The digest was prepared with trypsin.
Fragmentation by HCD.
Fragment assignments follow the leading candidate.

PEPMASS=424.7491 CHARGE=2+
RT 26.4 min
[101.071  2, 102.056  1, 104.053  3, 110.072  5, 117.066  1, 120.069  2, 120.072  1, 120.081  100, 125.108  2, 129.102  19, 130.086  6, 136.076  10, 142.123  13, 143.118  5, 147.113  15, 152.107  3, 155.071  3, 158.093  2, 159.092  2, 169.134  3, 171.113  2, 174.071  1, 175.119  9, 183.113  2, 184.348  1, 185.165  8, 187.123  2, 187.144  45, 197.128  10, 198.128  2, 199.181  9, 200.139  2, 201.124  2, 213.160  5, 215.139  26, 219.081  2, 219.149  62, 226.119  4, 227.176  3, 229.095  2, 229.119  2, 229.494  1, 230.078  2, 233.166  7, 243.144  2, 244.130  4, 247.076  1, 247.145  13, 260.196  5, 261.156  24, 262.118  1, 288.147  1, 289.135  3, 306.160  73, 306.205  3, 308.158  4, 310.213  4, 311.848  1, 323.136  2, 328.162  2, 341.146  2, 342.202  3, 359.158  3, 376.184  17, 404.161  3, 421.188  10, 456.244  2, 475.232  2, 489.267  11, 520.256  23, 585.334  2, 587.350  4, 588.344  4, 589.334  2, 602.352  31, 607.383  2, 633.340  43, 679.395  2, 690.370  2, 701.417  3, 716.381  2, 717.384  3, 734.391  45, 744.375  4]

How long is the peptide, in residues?
It contains 7 residues.

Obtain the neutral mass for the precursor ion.
A neutral mass of 847.484 Da follows from (m/z − 1.00728) × 2.

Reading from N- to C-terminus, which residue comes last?
K = lysine.

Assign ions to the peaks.
y1 +K at 147.113, y2 +N at 261.156, y3 +D at 376.184, y4 +I at 489.267, y5 +L at 602.352, y6 +V at 701.417, b2 +FV at 247.145, b5 +LID at 588.344, y1-H2O at 129.102, y1-NH3 at 130.086, y2-H2O at 243.144, y2-NH3 at 244.130, y3-NH3 at 359.158, a2 at 219.149, int. LID at 342.202, int. LIDN at 456.244, imm F at 120.081

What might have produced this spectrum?
FVLIDNK (99%)
Likely interfering peptide: ITIVDMR/2 at m/z 424.24, with y1 at 175.119, b2 at 215.139, y2 at 306.160, y3 at 421.188, y4 at 520.256, y5 at 633.340, y6 at 734.391